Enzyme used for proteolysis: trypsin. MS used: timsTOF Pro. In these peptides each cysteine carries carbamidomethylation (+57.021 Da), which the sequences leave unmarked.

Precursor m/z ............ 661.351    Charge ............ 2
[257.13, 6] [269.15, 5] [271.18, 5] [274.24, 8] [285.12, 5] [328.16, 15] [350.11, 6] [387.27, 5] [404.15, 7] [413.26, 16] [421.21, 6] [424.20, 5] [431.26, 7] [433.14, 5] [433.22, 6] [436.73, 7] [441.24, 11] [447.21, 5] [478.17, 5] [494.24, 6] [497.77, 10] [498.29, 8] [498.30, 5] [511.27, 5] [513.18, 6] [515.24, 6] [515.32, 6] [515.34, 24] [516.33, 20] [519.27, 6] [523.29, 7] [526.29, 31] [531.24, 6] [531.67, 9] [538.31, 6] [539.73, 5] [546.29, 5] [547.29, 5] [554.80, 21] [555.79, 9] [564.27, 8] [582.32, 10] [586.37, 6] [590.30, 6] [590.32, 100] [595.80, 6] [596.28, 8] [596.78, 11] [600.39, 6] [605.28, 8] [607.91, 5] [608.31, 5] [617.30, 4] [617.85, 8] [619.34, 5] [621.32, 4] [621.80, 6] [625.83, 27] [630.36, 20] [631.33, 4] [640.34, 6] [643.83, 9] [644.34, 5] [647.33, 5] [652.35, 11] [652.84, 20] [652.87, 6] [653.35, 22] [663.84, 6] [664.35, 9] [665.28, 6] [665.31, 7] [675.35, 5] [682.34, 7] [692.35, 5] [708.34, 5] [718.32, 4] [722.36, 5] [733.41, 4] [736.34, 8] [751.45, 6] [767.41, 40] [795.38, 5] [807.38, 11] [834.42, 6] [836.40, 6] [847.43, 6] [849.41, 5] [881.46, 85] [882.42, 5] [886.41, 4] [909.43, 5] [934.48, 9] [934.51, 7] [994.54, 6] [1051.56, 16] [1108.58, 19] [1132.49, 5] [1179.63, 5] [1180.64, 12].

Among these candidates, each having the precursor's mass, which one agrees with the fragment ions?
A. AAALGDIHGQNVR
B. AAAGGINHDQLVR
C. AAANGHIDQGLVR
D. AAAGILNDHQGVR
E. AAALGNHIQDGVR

B

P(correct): 99%
Assigned peaks:
- 387.27: y3
- 515.34: y4
- 630.36: y5
- 767.41: y6
- 881.46: y7
- 994.54: y8
- 497.77: y8++
- 1051.56: y9
- 526.29: y9++
- 1108.58: y10
- 554.80: y10++
- 1179.63: y11
- 590.32: y11++
- 625.83: y12++
- 328.16: b5
- 441.24: b6
- 692.35: b8
- 807.38: b9
- 498.30: y4-NH3
- 546.29: y10-NH3++
- 664.35: a8
- 652.35: precursor-H2O++
- 652.84: precursor-NH3++
- 257.13: internal AAGG
- 653.35: precursor-NH3++ 13C